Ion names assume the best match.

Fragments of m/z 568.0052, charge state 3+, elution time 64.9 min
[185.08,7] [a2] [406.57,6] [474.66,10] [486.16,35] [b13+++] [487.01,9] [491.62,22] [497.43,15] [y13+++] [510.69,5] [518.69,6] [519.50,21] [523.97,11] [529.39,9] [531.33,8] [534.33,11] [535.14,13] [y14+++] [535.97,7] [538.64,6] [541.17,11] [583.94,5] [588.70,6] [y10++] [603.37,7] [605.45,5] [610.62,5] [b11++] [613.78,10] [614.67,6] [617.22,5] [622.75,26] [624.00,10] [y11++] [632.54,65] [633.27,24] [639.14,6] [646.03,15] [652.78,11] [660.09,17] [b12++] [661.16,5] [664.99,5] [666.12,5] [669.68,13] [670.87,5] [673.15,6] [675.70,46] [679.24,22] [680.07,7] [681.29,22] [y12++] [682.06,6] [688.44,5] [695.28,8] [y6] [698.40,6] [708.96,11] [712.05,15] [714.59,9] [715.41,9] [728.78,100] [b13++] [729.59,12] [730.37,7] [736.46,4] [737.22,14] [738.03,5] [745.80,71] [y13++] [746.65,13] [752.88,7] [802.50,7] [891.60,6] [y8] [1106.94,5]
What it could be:
1) VIENAKRPVLVVHID: very strong
Elemental formula: C77H132N22O21 | Monoisotopic mass: 1700.9937 Da | Precursor error: +0.0 ppm | Observed mass: 1700.994 Da | Order not shown by the fragments: K6-R7, P8-V9, L10-V11, I14-D15

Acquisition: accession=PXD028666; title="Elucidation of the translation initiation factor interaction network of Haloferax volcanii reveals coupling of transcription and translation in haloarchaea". The sample comes from Haloferax volcanii. Sample conditions: material: cytoplasmic extract, nickel affinity eluate; extract: His6-tag co-affinity isolation, tryptic digest. Cleavage enzyme: trypsin. Spectra were recorded on LTQ Orbitrap Velos using CID fragmentation. Fragment tolerance: 0.5 m/z.